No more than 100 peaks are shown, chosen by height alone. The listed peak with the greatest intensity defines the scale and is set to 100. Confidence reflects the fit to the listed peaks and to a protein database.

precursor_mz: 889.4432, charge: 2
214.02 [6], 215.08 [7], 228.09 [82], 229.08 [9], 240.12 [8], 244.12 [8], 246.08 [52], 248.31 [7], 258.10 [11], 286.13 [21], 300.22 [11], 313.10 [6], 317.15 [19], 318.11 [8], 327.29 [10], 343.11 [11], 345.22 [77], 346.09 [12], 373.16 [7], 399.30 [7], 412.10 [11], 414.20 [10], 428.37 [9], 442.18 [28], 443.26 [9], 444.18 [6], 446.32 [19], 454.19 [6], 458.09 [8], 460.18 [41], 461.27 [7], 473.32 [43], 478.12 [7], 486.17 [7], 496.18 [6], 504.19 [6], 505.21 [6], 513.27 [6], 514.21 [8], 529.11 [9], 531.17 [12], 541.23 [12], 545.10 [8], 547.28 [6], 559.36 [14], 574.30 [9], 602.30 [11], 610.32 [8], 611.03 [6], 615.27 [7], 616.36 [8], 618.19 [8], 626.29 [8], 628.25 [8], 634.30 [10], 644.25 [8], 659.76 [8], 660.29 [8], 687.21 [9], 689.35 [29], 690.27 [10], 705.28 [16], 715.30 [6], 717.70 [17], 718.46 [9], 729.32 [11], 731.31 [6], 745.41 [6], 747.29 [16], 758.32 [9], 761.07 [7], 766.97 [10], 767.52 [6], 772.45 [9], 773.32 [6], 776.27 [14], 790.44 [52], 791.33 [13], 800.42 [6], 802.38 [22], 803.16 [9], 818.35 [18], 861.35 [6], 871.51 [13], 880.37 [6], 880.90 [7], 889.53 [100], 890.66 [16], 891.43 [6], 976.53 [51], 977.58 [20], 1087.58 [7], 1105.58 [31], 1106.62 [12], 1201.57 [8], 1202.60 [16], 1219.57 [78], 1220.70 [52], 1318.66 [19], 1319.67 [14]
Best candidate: SSAVDVNESVTSEKPTK [0.99]
Modified residues: none
Theoretical neutral mass: 1776.8741 Da
Precursor mass error: -1.3 ppm
Matched intensity: 57%
Cleavages seen: 10 of 16
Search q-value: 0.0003
Observed mass: 1776.872 Da
Explained peaks:
b3-H2O: 228.09
b3: 246.08
y2: 248.31
a4: 317.15
y3-H2O or b4-H2O: 327.29
y3 or b4: 345.22
b5-H2O: 442.18
b5-H2O 13C: 443.26
b5: 460.18
b5 13C: 461.27
y4: 473.32
b6-H2O: 541.23
b6: 559.36
y5: 602.30
y11 2+: 610.32
y6: 689.35
y6 13C: 690.27
y14 2+: 766.97
y7-H2O: 772.45
y7: 790.44
y7 13C: 791.33
b8: 802.38
a9: 861.35
precursor-H2O 2+: 880.37
y9: 976.53
y9 13C: 977.58
y10-H2O: 1087.58
y10: 1105.58
y10 13C: 1106.62
y11-H2O: 1201.57
y11-NH3: 1202.60
y11: 1219.57
y11 13C: 1220.70
y12: 1318.66
y12 13C: 1319.67

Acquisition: Source organism: Arabidopsis thaliana. Sample conditions: genotype: DCS5 overexpression (YFP tag); treatment: immunoprecipitation bait DCS5 (YFP tag). Cleaved with trypsin. MS/MS on Orbitrap Fusion, fragmentation by HCD. Fragment masses are of low resolution, good to about 0.5 m/z.